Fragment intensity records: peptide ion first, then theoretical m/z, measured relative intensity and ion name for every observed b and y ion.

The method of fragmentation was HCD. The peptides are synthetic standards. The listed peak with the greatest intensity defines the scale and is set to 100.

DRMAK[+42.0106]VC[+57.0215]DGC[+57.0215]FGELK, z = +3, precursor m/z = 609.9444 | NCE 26
(147.113 14.00%) "y1"
(260.197 20.00%) "y2"
(322.663 83.01%) "b5 2+"
(372.197 16.00%) "b6 2+"
(377.184 8.00%) "y6 2+"
(446.261 17.00%) "y4"
(452.212 3.00%) "b7 2+"
(474.213 13.00%) "b4"
(543.223 27.00%) "y9 2+"
(593.329 27.00%) "y5"
(644.318 100.00%) "b5"
(743.387 97.02%) "b6"
(753.360 17.00%) "y6"
(810.381 56.98%) "y7"
(903.418 9.00%) "b7"
(925.408 81.98%) "y8"
(1075.466 4.00%) "b9"
(1085.439 73.00%) "y9"
(1184.507 18.01%) "y10"
(1235.497 3.00%) "b10"

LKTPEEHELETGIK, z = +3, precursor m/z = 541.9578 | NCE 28
(147.113 5.00%) "y1"
(242.186 15.00%) "b2"
(317.218 1.00%) "y3"
(343.234 7.00%) "b3"
(418.266 4.00%) "y4"
(463.751 4.00%) "y8 2+"
(528.272 4.00%) "y9 2+"
(547.309 2.00%) "y5"
(592.793 4.00%) "y10 2+"
(641.320 50.98%) "y11 2+"
(660.393 5.00%) "y6"
(682.838 18.99%) "b12 2+"
(691.844 100.00%) "y12 2+"
(755.891 13.00%) "y13 2+"
(789.435 6.00%) "y7"
(926.494 5.00%) "y8"
(1055.537 4.00%) "y9"
(1184.579 3.00%) "y10"
(1281.632 2.00%) "y11"

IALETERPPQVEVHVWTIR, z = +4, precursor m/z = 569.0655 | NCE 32
(175.119 12.35%) "y1"
(185.128 95.07%) "b2"
(288.203 2.47%) "y2"
(298.213 8.64%) "b3"
(389.251 8.64%) "y3"
(406.232 40.75%) "y6 2+"
(407.227 4.94%) "b7 2+"
(427.255 1.23%) "b4"
(455.767 24.69%) "y7 2+"
(487.605 1.23%) "y12 3+"
(520.288 4.94%) "y8 2+"
(539.639 6.17%) "y13 3+"
(569.822 6.17%) "y9 2+"
(575.330 60.50%) "y4"
(582.653 8.64%) "y14 3+"
(616.336 71.58%) "y15 3+"
(659.350 79.00%) "y16 3+"
(674.398 54.30%) "y5"
(682.364 4.94%) "b12 2+"
(697.044 100.00%) "y17 3+"
(700.381 6.17%) "b18 3+"
(720.724 55.57%) "y18 3+"
(730.904 20.98%) "y12 2+"
(731.899 8.64%) "b13 2+"
(800.428 1.23%) "b14 2+"
(808.955 6.17%) "y13 2+"
(811.457 37.04%) "y6"
(873.476 7.41%) "y14 2+"
(910.526 16.05%) "y7"
(924.000 49.39%) "y15 2+"
(988.521 39.50%) "y16 2+"
(1039.568 9.88%) "y8"
(1138.637 6.17%) "y9"
(1460.801 1.23%) "y12"

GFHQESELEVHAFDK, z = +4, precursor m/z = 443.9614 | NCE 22
(147.113 7.00%) "y1"
(300.132 5.00%) "b5 2+"
(309.156 4.00%) "y5 2+"
(320.171 10.00%) "y8 3+"
(342.156 6.00%) "b3"
(343.648 16.00%) "b6 2+"
(358.690 13.00%) "y6 2+"
(408.170 4.00%) "b7 2+"
(423.211 23.00%) "y7 2+"
(435.210 23.00%) "y11 3+"
(479.753 100.00%) "y8 2+"
(480.245 73.00%) "y4"
(523.583 10.00%) "y13 3+"
(544.275 26.00%) "y9 2+"
(587.791 26.00%) "y10 2+"
(599.257 12.00%) "b5"
(617.304 10.00%) "y5"
(686.289 8.00%) "b6"
(716.373 11.00%) "y6"
(815.332 7.00%) "b7"
(845.415 6.00%) "y7"

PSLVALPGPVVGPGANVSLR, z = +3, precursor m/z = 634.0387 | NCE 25
(375.235 11.00%) "y3"
(397.245 11.00%) "b4"
(407.233 89.99%) "y8 2+"
(435.743 72.02%) "y9 2+"
(468.282 21.00%) "b5"
(485.277 13.00%) "y10 2+"
(581.366 79.00%) "b6"
(660.375 54.98%) "y14 2+"
(716.405 11.00%) "y7"
(716.917 10.00%) "y15 2+"
(735.440 42.99%) "b8"
(813.458 91.99%) "y8"
(870.479 100.00%) "y9"
(931.561 48.00%) "b10"
(969.548 30.00%) "y10"
(1030.630 17.00%) "b11"

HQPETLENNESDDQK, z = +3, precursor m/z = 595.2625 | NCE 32
(147.113 15.00%) "y1"
(266.125 100.00%) "b2"
(275.171 28.00%) "y2"
(297.138 7.00%) "b5 2+"
(390.198 18.99%) "y3"
(492.220 23.00%) "b4"
(505.225 14.00%) "y4"
(532.244 7.00%) "b9 2+"
(592.257 56.98%) "y5"
(593.268 62.99%) "b5"
(706.352 41.99%) "b6"
(721.300 32.01%) "y6"
(949.386 29.00%) "y8"
(1078.428 13.00%) "y9"

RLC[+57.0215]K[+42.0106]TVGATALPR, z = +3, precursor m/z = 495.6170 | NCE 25
(175.119 2.00%) "y1"
(272.172 8.00%) "y2"
(279.174 10.00%) "y5 2+"
(300.668 7.00%) "b4 2+"
(314.692 1.00%) "y6 2+"
(343.203 2.00%) "y7 2+"
(351.192 31.01%) "b5 2+"
(385.256 21.00%) "y3"
(392.737 2.00%) "y8 2+"
(400.726 7.00%) "b6 2+"
(429.237 16.00%) "b7 2+"
(430.223 5.00%) "b3"
(456.293 26.00%) "y4"
(464.755 6.00%) "b8 2+"
(515.279 7.00%) "b9 2+"
(557.341 32.01%) "y5"
(600.329 11.00%) "b4"
(608.329 2.00%) "y11 2+"
(628.378 15.00%) "y6"
(685.399 100.00%) "y7"
(701.376 37.01%) "b5"
(784.468 10.00%) "y8"
(800.445 21.00%) "b6"
(857.466 13.00%) "b7"
(885.515 3.00%) "y9"
(928.503 10.00%) "b8"

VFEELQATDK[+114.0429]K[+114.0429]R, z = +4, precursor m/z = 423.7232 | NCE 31
(175.119 52.98%) "y1"
(247.144 100.00%) "b2"
(330.201 18.99%) "y3 2+"
(376.187 66.99%) "b3"
(387.714 45.00%) "y4 2+"
(417.257 54.98%) "y2"
(438.238 77.98%) "y5 2+"
(473.757 83.01%) "y6 2+"
(505.229 81.98%) "b4"
(537.786 11.00%) "y7 2+"
(594.328 4.00%) "y8 2+"
(618.313 20.00%) "b5"
(658.849 4.00%) "y9 2+"
(659.395 41.99%) "y3"
(723.371 3.00%) "y10 2+"
(746.372 5.00%) "b6"
(774.422 54.98%) "y4"
(875.469 26.00%) "y5"
(946.506 17.00%) "y6"
(1074.565 3.00%) "y7"

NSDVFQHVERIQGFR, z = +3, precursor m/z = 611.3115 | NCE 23
(202.082 39.99%) "b2"
(317.109 20.00%) "b3"
(571.315 20.00%) "y9 2+"
(635.344 20.00%) "y10 2+"
(708.878 100.00%) "y11 2+"
(758.413 39.99%) "y12 2+"
(815.926 100.00%) "y13 2+"
(859.442 20.00%) "y14 2+"

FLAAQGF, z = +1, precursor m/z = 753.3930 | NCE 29
(166.086 12.00%) "y1"
(261.160 56.98%) "b2"
(332.197 93.02%) "b3"
(351.166 100.00%) "y3"
(403.234 64.01%) "b4"
(422.203 37.01%) "y4"
(493.241 32.01%) "y5"
(531.293 77.00%) "b5"
(588.314 29.00%) "b6"

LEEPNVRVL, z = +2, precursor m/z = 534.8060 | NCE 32
(132.102 2.00%) "y1"
(231.170 2.00%) "y2"
(243.134 47.00%) "b2"
(349.221 16.00%) "y6 2+"
(372.177 5.00%) "b3"
(387.271 11.00%) "y3"
(486.340 4.00%) "y4"
(600.383 9.00%) "y5"
(697.436 100.00%) "y6"
(826.478 41.99%) "y7"
(937.510 4.00%) "b8"
(955.521 15.00%) "y8"